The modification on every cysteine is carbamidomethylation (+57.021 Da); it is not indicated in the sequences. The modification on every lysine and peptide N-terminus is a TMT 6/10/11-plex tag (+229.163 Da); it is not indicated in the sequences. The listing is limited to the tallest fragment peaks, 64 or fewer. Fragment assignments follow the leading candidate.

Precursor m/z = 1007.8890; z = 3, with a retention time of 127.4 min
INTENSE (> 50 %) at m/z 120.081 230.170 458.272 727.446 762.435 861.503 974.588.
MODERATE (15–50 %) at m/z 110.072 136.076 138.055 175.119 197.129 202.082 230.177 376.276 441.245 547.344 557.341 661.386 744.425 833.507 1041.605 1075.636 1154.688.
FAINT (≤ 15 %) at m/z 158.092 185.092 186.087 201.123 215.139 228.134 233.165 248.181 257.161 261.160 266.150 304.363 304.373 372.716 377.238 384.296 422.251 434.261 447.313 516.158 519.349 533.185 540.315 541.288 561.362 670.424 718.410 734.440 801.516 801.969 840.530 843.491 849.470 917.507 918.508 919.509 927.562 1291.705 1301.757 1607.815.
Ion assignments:
175.119 y(1) +R
458.272 y(4) +PSV
557.341 y(5) +V
670.424 y(6) +I
727.446 y(7) +G
840.530 y(8) +I
927.562 y(9) +S
1041.605 y(10) +N
1154.688 y(11) +I
1301.757 y(12) +F
377.238 b(1) +F
434.261 b(2) +G
547.344 b(3) +L
661.386 b(4) +N
762.435 b(5) +T
861.503 b(6) +V
974.588 b(7) +L
1075.636 b(8) +T
1291.705 b(10) +TD
1607.815 b(13) +NSD
158.092 y(1)-NH3
257.161 y(2)-NH3
441.245 y(4)-NH3
540.315 y(5)-NH3
744.425 b(5)-H2O
843.491 b(6)-H2O
519.349 a(3)
734.440 a(5)
833.507 a(6)
185.092 internal PS
197.129 internal VP
201.123 internal TV
202.082 internal NS
215.139 internal LT
228.134 internal LN
233.165 internal LF-CO
261.160 internal LF
120.081 immonium F
230.170 whole tag
Best match: FGLNTVLTTDNSDLFINSIGIVPSVR
Estimated confidence: firm, 99%
Modifications: only the fixed ones
Elemental formula: C133[13C]4H222N33[15N]O42
Calculated mass: 3020.6385 Da
Error: +2.2 ppm
Intensity explained: 78%
Backbone bonds with an ion: 20 of 25
Protein match: Prenylcysteine oxidase 1 (PCYOX1, Q9UHG3)
Species: Homo sapiens
Observed mass: 3020.645 Da
Residues the ladder does not order: T9-D10, N11-D13, P23-V25

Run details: Organism(s): Homo sapiens. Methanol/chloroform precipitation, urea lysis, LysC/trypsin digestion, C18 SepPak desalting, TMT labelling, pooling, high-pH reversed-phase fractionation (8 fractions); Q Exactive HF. For digestion, trypsin was used. Data were collected with HCD fragmentation on Q Exactive HF.